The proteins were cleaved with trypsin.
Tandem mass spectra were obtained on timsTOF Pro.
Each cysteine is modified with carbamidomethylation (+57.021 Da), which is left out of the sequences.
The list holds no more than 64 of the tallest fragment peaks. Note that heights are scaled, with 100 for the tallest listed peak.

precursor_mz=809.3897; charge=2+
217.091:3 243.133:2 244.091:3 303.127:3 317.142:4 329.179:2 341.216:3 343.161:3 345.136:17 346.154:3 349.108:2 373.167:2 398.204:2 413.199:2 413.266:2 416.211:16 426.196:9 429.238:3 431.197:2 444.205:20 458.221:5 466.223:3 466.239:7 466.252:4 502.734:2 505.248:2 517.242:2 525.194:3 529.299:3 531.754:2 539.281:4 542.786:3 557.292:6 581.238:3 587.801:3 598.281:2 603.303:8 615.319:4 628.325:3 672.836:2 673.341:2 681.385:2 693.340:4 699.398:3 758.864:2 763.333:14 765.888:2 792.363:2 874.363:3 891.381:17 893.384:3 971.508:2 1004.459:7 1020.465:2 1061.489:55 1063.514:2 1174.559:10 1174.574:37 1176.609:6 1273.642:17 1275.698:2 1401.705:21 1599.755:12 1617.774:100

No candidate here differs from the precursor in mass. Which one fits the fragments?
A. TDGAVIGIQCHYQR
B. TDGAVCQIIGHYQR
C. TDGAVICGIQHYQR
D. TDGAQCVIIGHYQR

Candidate A: TDGAVIGIQCHYQR.

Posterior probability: 99%
Fragment annotation: internal DGA at 244.091, a4 at 317.142, internal GAVI at 341.216, internal DGAV at 343.161, b4 at 345.136, a5 at 416.211, b5-H2O at 426.196, b5 at 444.205, y3 at 466.239, y7²⁺ at 502.734, a6 at 529.299, b6-H2O at 539.281, b6 at 557.292, y9²⁺ at 587.801, y4 at 603.303, y11²⁺ at 672.836, y11²⁺+i at 673.341, y13²⁺ at 758.864, y5 at 763.333, y6-NH3 at 874.363, y6 at 891.381, y7 at 1004.459, y8 at 1061.489, y9 at 1174.574, y10 at 1273.642, y12 at 1401.705, precursor at 1617.774